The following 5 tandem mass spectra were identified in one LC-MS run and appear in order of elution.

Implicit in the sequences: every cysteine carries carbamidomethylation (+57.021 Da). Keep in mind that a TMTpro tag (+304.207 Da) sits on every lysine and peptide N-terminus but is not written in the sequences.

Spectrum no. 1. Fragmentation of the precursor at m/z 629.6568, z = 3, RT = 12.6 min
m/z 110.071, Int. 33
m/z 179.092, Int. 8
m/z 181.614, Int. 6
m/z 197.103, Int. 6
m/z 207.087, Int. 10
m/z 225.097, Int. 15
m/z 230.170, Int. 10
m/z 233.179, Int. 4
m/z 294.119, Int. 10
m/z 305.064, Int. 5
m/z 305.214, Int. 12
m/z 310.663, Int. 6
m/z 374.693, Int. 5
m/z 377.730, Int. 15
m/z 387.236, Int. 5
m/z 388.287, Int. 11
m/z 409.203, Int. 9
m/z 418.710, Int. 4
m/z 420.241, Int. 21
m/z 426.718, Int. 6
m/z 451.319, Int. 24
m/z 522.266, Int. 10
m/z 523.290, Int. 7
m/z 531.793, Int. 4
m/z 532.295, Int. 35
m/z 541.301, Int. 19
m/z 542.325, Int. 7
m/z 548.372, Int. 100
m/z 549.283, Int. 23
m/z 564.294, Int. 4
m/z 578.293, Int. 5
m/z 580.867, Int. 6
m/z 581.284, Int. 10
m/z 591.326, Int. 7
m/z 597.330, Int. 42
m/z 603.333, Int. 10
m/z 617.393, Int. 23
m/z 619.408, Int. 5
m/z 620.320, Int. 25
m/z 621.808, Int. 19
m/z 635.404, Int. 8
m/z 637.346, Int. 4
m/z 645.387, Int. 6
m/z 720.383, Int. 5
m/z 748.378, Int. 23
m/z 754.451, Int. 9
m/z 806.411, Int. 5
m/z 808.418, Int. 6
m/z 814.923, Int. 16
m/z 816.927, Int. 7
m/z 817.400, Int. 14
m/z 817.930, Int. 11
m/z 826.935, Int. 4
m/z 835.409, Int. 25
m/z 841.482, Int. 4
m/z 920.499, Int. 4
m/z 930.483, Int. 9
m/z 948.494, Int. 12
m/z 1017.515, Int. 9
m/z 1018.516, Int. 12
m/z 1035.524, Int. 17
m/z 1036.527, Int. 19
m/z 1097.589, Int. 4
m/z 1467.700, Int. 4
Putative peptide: DEAQSLSHS[+79.9663]PK (99%)
PTMs: phosphorylation on S9
Bond coverage: 9 of 10
Peak assignments:
y2 548.372
immonium H 110.071
b5 835.409
b3 620.320
y1 451.319
b4 748.378
b2 549.283
y3-98 617.393
b1 420.241
b7 iso1 1036.527
b7 1035.524
int(SH) 225.097
y4-98(2+) 377.730
b5-18 817.400
b6 948.494
tag ion 305.214
b7-18 iso1 1018.516
int(SH-18) 207.087
b7-18 1017.515
y4-98 754.451
b6-18 930.483
y4(2+) 426.718
int(SH-28) 197.103
a4 720.383
int(HS[+79.9663]) 305.064
a6 920.499
y5-98 841.482

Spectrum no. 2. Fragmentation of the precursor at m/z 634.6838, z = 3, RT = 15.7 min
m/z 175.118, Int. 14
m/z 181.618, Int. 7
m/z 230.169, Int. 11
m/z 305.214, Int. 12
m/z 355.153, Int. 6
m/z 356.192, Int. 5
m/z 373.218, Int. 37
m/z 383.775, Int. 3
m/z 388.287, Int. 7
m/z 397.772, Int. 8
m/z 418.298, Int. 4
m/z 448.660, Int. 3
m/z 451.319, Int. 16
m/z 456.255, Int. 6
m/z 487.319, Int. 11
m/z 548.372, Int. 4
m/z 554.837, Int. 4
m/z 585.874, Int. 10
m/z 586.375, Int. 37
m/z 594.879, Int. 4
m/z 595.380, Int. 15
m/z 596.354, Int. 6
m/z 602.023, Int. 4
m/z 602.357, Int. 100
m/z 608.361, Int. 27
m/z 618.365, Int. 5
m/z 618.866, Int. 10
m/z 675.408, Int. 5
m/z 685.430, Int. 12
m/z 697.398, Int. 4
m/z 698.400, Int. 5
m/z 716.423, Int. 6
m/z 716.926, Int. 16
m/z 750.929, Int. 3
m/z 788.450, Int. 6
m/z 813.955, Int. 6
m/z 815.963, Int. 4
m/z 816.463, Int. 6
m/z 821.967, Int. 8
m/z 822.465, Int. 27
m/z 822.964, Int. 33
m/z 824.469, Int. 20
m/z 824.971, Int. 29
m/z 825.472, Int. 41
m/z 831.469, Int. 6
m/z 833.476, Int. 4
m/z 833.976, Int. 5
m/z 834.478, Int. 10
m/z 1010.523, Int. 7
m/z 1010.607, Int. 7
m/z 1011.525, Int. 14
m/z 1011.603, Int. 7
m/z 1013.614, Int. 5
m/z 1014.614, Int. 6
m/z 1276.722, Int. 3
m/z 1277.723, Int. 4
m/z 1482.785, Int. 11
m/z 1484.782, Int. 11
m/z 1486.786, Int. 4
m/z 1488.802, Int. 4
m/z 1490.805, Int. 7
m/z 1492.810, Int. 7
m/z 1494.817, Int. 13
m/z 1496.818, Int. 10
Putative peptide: GKPSEQLT[+79.9663]PTR (90%)
PTMs: phosphorylation on T8
Bond coverage: 4 of 10
Peak assignments:
y3 373.218
y1 175.118
tag ion 305.214
b2(2+) 397.772
y9-98 1010.523
y4-98 456.255
b8-98(2+) 716.423
b6(2+) 618.365
y3-17 356.192
precursor-98(3+) 602.023
y6-98 697.398

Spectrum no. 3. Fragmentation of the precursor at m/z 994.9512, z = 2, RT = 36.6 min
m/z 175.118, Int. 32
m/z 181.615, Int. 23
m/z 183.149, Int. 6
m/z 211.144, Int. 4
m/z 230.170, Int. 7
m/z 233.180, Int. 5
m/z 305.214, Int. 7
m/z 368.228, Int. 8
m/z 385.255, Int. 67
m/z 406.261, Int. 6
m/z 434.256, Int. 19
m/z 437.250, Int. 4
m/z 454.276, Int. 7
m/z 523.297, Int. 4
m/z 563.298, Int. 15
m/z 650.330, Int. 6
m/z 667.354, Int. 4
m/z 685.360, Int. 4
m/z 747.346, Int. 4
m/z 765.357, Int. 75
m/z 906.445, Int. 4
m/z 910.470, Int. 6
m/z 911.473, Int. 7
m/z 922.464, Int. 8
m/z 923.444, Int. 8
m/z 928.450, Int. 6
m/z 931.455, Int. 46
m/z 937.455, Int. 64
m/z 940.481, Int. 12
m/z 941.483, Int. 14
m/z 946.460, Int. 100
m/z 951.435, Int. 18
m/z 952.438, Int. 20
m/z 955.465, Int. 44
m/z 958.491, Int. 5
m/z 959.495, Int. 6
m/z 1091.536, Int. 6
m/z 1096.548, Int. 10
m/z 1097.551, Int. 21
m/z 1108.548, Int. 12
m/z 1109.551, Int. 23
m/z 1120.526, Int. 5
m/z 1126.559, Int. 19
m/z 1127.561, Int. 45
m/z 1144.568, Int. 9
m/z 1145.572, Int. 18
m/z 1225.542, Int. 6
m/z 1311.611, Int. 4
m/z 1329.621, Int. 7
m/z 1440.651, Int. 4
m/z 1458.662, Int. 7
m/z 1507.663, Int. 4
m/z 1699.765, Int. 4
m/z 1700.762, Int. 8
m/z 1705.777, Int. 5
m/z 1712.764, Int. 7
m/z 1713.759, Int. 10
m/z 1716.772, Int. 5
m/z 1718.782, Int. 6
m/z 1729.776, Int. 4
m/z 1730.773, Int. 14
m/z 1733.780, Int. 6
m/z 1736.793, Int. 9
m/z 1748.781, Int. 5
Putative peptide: EESDWPASGSSS[+79.9663]PLR (95%)
PTMs: phosphorylation on S12
Bond coverage: 7 of 14
Peak assignments:
b4 765.357
y3 385.255
y1 175.118
b5 iso1 952.438
y11-98 1126.559
b1 434.256
b5 951.435
b2 563.298
y10-98 iso1 941.483
y10-98 940.481
a5 923.444
y3-17 368.228
tag ion 305.214
y4-98 454.276
b3 650.330
a1 406.261
b4-18 747.346
y7-98 685.360

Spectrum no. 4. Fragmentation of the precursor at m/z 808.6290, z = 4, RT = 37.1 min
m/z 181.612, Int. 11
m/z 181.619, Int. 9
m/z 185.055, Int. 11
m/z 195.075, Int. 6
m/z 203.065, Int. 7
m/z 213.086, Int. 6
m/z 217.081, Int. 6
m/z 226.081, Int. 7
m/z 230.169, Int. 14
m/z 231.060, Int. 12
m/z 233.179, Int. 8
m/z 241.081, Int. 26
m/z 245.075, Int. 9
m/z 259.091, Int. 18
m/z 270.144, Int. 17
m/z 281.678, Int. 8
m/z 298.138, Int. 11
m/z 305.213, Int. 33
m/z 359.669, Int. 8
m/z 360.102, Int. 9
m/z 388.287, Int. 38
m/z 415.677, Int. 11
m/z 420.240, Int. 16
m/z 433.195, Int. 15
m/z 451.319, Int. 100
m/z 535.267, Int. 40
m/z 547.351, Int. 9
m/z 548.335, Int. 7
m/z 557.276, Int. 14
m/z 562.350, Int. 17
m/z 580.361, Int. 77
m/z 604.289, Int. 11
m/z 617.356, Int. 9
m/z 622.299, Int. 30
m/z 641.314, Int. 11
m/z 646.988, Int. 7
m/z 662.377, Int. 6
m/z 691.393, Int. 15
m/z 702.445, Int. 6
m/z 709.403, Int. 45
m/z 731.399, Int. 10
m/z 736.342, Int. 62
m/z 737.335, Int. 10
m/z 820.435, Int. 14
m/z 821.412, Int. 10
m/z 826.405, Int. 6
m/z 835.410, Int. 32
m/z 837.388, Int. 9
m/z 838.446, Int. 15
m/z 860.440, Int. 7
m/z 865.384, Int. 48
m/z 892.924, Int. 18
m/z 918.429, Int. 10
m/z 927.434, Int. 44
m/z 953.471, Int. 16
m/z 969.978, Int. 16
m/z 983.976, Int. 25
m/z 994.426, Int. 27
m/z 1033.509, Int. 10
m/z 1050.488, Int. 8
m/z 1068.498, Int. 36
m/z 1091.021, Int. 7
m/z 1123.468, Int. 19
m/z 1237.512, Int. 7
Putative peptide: DDSNEEENKDS[+79.9663]LVDDEEEK (99%)
PTMs: phosphorylation on S11
Bond coverage: 16 of 18
Peak assignments:
y1 451.319
y2 580.361
b4 736.342
b5 865.384
y3 709.403
b11-98(2+) 927.434
b2 535.267
y6 1068.498
tag ion 305.213
b9(2+) 835.410
b3 622.299
b6 994.426
int(EE-18) 241.081
b12-98(2+) 983.976
b7 1123.468
b10(2+) 892.924
int(EE) 259.091
y2-18 562.350
b1 420.240
y5 953.471
y4 838.446
y3-18 691.393
y4-18 820.435
int(DD) 231.060
b3-18 604.289
int(DS-18) 185.055
b13-98(2+) 1033.509
y4-17 821.412
int(DDE) 360.102
int(DE) 245.075
int(NK) 547.351
a5 837.388
y6-18 1050.488
y2-18(2+) 281.678
b8 1237.512
int(DS) 203.065
int(KD) 548.335
b14-98(2+) 1091.021
b9-18(2+) 826.405
int(NKD) 662.377
int(DE-28) 217.081

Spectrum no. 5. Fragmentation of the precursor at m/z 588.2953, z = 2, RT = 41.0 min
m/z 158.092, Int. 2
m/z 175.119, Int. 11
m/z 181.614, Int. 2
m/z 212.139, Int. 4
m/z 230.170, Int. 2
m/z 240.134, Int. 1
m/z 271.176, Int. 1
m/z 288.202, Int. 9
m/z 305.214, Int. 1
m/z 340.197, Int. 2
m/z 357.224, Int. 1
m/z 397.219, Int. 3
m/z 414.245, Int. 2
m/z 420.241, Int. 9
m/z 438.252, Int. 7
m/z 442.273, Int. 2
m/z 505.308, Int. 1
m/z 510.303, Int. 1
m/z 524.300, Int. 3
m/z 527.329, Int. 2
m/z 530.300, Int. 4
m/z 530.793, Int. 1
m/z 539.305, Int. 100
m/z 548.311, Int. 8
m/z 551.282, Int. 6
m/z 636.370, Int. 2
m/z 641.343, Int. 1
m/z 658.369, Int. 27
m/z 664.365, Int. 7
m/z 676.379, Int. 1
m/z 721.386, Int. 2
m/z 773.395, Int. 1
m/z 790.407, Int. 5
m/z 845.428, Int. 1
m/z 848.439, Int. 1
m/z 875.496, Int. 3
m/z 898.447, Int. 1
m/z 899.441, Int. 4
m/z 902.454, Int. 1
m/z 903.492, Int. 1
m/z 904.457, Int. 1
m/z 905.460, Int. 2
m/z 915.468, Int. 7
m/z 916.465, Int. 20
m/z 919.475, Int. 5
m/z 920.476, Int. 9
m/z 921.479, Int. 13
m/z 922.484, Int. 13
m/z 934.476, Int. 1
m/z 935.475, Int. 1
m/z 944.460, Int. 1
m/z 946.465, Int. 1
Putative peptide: DMLGS[+79.9663]LR (99%)
PTMs: phosphorylation on S5
Bond coverage: 6 of 6
Peak assignments:
precursor-98(2+) 539.305
y6-98 658.369
y1 175.119
y2 288.202
b1 420.241
b3 664.365
b2 551.282
b5-98 790.407
y4-98 414.245
b4 721.386
y1-17 158.092
y5-98 527.329
a3 636.370
b6-98 903.492
y3-98 357.224
tag ion 305.214
y2-17 271.176

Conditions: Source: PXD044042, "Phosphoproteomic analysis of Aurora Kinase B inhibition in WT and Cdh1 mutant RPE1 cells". Sample from Homo sapiens. The study asks how inhibition of Aurora kinase B with barasertib changes protein phosphorylation in wild-type and Cdh1 mutant RPE1 cells. Conditions were multiplexed with TMT16 labelling, and phosphopeptides were enriched and analysed; both runs hold the pooled labelled mix. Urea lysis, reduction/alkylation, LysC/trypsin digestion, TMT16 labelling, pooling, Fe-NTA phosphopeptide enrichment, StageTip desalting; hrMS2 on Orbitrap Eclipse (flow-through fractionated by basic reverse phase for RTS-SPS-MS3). Experimental condition: strain: RPE1; material: cells; tmt mix: wild type and Cdh1 mutant, barasertib and untreated. The peptides come from proteins digested with trypsin. The spectra come from Orbitrap Eclipse, and fragmentation was by HCD.